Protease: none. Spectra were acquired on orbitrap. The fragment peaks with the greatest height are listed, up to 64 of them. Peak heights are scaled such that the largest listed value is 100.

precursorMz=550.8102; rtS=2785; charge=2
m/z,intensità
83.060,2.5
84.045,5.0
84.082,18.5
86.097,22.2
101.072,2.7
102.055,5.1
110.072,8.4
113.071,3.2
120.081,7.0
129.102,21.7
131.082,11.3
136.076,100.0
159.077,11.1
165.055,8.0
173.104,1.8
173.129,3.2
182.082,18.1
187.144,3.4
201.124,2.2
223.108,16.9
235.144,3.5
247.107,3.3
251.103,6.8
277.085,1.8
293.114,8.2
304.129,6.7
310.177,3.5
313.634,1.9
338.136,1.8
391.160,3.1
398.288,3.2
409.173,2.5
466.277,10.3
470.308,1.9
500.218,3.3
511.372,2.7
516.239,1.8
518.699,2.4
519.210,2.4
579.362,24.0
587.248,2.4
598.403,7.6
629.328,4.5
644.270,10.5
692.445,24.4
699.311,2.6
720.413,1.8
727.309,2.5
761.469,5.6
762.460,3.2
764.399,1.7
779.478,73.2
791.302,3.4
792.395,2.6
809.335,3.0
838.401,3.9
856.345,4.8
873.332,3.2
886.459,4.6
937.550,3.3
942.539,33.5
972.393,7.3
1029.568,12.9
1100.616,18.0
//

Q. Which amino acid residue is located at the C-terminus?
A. Y, that is, tyrosine.

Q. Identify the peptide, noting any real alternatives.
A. ASYSLIRKY
Reliability: 99%
Alternatives: none found

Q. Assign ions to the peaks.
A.
- 182.08: y1
- 310.18: y2
- 466.28: y3
- 579.36: y4
- 692.45: y5
- 779.48: y6
- 942.54: y7
- 1029.57: y8
- 159.08: b2
- 409.17: b4
- 761.47: y6-H2O
- 762.46: y6-NH3
- 304.13: b3-H2O
- 391.16: b4-H2O
- 131.08: a2
- 1100.62: precursor
- 173.13: internal SL-CO
- 201.12: internal SL
- 223.11: internal SY-CO
- 251.10: internal SY
- 338.14: internal SYS
- 398.29: internal IRK
- 470.31: internal SLIR
- 511.37: internal LIRK
- 84.08: imm. K-NH3
- 86.10: imm. L/I
- 136.08: imm. Y

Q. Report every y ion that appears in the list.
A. y1, y2, y3, y4, y5, y6, y7 and y8.